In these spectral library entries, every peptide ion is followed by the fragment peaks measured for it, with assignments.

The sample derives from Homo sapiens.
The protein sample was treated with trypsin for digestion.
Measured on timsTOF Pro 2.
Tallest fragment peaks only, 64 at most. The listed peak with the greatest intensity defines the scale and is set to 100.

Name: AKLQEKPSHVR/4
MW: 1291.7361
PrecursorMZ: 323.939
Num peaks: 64
222.142 2
237.130 2
240.118 2
249.642 2 y4^2+
253.097 2
257.170 3
270.179 2
274.187 6 y2
289.167 3 y5-H2O^2+
315.140 2
336.188 2
346.170 2
352.158 2
362.216 5 y6^2+
363.192 3
370.242 4 internal-KLQ
386.231 3
394.226 6
402.222 2
408.257 2
411.244 11 y3
418.250 2
440.242 2
463.165 1
469.266 2
471.162 2
473.252 3
480.262 3 y4-H2O
484.261 2
498.276 35 y4
507.238 2
543.271 2
547.807 2
553.283 3
562.345 2
577.317 5 y5-H2O
578.316 15
580.337 2
592.342 2
595.328 100 y5
595.438 6
613.311 2
627.377 2
633.332 2
637.363 2
662.332 3
671.368 2
693.406 3
705.425 2 y6-H2O
706.391 3 y6-NH3
723.429 11 y6
774.452 2
807.486 3
834.450 2 y7-H2O
837.461 1
841.422 2
852.474 6 y7
912.475 2
921.518 4
961.502 24
963.503 8 y8-NH3
993.493 1
1099.620 2
1926.005 5
Confidence: 0.99

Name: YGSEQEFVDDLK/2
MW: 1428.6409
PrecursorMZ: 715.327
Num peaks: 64
229.114 5
308.122 10 b3
328.186 8
330.181 5
415.204 10
420.156 12
437.163 9 b4
474.180 7 internal-SEQE
490.233 11
526.243 8
543.231 5
550.223 6
553.316 5
565.222 9 b5
588.368 6
590.320 7
596.777 7 y10-NH3^2+
601.809 5
606.270 7
607.747 5
621.279 6
630.266 6
639.329 12
642.231 5
644.753 5
657.290 5
677.239 7 b6-NH3
677.374 6
688.328 5
706.321 7 precursor-H2O^2+
729.410 5
734.281 5
736.381 50 y6
756.400 11
774.411 100
776.416 5
822.381 6
847.416 19 y7-H2O
865.446 35
867.433 12
903.445 48
941.398 7
962.505 6
972.465 9
976.458 21 y8-NH3
990.484 86
993.488 57 y8
1007.473 5
1061.364 6
1087.508 12
1103.569 74
1122.525 13 y9
1177.624 14
1204.509 8
1208.588 9
1209.559 24 y10
1230.600 13
1248.573 12 y11-H2O
1266.579 28 y11
1267.601 7
1412.622 36
1429.652 58
1431.729 22
1568.802 5
Confidence: 0.99